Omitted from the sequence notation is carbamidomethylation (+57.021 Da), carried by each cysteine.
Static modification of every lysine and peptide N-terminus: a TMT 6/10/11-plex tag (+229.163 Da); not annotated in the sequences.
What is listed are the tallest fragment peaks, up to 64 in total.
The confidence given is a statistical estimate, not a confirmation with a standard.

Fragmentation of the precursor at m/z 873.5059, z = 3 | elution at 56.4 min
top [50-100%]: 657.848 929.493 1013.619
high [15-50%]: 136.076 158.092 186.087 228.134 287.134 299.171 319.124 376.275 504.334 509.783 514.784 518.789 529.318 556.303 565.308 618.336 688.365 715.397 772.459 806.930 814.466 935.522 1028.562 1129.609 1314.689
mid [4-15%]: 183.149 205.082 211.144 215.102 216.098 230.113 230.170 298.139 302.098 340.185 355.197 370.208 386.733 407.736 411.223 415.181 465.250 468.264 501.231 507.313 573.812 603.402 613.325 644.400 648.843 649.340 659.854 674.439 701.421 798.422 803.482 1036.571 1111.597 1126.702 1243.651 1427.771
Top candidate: MVALGAYTQATGVLPLEAVQK - near certain
Modifications: only the fixed ones | Share of listed intensity explained: 29% | Organism: Oceanidesulfovibrio marinus | Observed mass: 2617.496 Da
Peak annotations: {"136.08": "immonium Y", "230.11": "int(ATG)", "230.17": "cleaved tag", "299.17": "int(AVQ)", "340.19": "int(PLE)", "376.28": "y1", "411.22": "int(PLEA)", "504.33": "y2", "507.31": "y7++", "603.40": "y3", "644.40": "b4", "674.44": "y4", "701.42": "b5", "772.46": "b6", "803.48": "y5", "935.52": "b7", "1013.62": "y7", "1036.57": "b8", "1126.70": "y8"}

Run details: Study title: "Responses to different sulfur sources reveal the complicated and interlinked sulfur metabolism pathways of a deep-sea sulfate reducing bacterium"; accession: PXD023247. The sample was taken from Oceanidesulfovibrio marinus. Sample conditions: run type: fraction series; strain: CS1; material: cells. Digestion was done with trypsin. Acquired on Q Exactive Plus with HCD.